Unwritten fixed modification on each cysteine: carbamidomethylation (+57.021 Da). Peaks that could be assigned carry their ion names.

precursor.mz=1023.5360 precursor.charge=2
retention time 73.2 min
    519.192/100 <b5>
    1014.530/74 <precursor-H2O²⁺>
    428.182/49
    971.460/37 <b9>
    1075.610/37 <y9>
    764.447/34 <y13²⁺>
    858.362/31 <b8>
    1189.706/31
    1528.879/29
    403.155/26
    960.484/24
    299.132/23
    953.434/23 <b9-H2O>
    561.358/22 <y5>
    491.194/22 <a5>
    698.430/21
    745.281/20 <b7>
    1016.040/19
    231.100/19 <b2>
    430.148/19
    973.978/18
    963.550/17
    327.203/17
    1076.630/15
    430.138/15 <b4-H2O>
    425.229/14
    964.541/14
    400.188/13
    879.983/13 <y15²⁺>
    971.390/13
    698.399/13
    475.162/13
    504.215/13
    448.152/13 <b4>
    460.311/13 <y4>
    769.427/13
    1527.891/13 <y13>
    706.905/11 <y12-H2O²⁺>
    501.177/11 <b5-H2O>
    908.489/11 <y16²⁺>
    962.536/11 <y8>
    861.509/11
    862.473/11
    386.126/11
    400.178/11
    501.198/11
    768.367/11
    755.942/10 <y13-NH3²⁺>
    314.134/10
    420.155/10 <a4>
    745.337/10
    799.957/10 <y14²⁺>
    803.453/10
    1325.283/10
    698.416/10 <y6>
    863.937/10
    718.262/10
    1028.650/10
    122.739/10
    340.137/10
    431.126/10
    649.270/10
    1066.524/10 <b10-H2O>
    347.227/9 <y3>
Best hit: ETGCAPEILLTYHTILSK
ID confidence: 0.99
PTMs: only the fixed ones | Precursor mass error: +3.5 ppm | Explained intensity: 50% | Measured neutral mass: 2045.057 Da

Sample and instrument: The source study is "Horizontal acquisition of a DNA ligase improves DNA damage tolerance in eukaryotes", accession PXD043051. Sample source (organism): Adineta vaga. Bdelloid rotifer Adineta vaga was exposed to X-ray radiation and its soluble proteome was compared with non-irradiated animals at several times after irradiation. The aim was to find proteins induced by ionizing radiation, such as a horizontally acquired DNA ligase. Protein digestion was performed with trypsin. Acquisition instrument: timsTOF Pro.